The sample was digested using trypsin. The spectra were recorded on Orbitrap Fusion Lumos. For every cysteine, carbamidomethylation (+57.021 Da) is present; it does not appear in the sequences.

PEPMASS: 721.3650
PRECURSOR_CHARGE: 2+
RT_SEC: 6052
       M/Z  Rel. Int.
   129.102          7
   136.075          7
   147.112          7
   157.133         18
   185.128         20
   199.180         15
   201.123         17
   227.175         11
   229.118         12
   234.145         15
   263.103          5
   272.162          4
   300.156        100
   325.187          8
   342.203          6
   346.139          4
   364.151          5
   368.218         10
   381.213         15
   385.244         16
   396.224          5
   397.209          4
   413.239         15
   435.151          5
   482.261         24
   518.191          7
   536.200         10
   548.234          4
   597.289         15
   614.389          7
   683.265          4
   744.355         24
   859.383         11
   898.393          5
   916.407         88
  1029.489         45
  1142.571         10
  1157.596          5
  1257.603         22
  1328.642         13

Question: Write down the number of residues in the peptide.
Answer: 13 residues.

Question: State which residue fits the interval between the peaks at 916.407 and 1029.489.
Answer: That is a gap of 113.082, so it matches leucine or isoleucine (L/I) (residue mass 113.084).

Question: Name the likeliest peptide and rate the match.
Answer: IADLLGDFDTFSK - 99%

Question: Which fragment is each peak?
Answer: 129.102 = y1-18; 147.112 = y1; 157.133 = a2; 185.128 = b2; 199.180 = int(LL-28); 201.123 = int(DL-28); 227.175 = int(LL); 229.118 = int(DL); 234.145 = y2; 263.103 = int(DF); 272.162 = a3; 300.156 = b3; 342.203 = int(DLL); 346.139 = int(FDT-18); 364.151 = int(FDT); 381.213 = y3; 385.244 = a4; 413.239 = b4; 435.151 = int(GDFD); 482.261 = y4; 597.289 = y5; 744.355 = y6; 859.383 = y7; 898.393 = y8-18; 916.407 = y8; 1029.489 = y9; 1142.571 = y10; 1257.603 = y11; 1328.642 = y12